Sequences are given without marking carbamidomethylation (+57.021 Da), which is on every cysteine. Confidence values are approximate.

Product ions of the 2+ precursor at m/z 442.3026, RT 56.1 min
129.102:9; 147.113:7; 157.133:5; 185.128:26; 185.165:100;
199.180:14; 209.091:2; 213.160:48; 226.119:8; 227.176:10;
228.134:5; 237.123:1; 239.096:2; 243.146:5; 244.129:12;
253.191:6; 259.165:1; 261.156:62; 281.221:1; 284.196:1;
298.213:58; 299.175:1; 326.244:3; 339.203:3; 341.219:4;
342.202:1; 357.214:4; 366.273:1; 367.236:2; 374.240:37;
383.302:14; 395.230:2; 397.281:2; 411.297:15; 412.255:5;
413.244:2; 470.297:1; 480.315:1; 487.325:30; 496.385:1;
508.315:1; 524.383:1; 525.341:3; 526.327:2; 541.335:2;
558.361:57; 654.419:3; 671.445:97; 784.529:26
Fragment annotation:
147.113 y1
261.156 y2
374.240 y3
487.325 y4
558.361 y5
671.445 y6
784.529 y7
213.160 b2
326.244 b3
397.281 b4
129.102 y1-H2O
243.146 y2-H2O
244.129 y2-NH3
357.214 y3-NH3
470.297 y4-NH3
541.335 y5-NH3
654.419 y6-NH3
185.165 a2
157.133 internal LA-CO
185.128 internal LA
199.180 internal LL-CO
227.176 internal LL
228.134 internal IN
298.213 internal LLA
341.219 internal LIN
411.297 internal LLAL
412.255 internal ALIN
Call: VLLALINK
Conf.: 99%
Modifications: none
Theoretical neutral mass: 882.5902 Da
Error: +0.5 ppm
Explained intensity: 92%
Backbone bonds with an ion: 7 of 7
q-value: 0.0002
Taxon: Staphylococcus aureus
Order taken from the database: none

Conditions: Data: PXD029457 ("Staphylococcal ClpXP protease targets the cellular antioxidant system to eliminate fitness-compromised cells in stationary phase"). The biological material was derived from Staphylococcus aureus. Peptides were produced with trypsin as the protease. Instrument = Orbitrap Fusion Lumos.